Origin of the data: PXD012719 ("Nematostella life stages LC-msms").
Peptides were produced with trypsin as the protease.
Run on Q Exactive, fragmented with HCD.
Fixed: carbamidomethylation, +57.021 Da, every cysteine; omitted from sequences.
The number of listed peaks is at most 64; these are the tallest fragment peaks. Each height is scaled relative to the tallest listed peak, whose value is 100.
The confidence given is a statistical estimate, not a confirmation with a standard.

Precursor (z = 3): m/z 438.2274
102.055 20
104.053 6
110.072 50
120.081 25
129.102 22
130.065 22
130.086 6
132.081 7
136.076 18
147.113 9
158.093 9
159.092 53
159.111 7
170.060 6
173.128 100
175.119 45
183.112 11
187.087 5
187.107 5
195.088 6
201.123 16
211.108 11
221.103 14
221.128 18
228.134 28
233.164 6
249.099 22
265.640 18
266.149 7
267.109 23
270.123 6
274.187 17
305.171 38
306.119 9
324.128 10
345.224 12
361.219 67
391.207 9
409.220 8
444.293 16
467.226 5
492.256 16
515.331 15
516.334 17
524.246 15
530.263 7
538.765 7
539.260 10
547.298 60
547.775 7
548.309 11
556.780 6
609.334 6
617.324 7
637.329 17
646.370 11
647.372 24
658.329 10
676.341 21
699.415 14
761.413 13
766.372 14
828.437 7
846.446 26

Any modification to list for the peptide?
No, nothing to report.

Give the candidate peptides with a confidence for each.
SLEHGIEWSVR
Assignment confidence: 99%

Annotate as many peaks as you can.
immonium E 102.06; immonium H 110.07; y1-NH3 158.09; immonium W 159.09; int. SV-CO 159.11; a2 173.13; y1 175.12; b2-H2O 183.11; int. SV 187.11; int. HG 195.09; b2 201.12; int. EH-H2O 249.10; y4-NH3^2+ 265.64; int. EH 267.11; y2 274.19; int. EHG-H2O 306.12; int. EHG 324.13; y3 361.22; b4 467.23; y8^2+ 492.26; b5 524.25; y4 547.30; y9-H2O^2+ 547.78; y9^2+ 556.78; a6 609.33; b6 637.33; y5-H2O 658.33; y5 676.34; b7 766.37; y7-H2O 828.44; y7 846.45
Looks chimeric with: LNMAVGLR, charge 2, m/z 437.25; its peaks: b2 228.13; y3 345.22; y4 444.29; y5 515.33; y6 646.37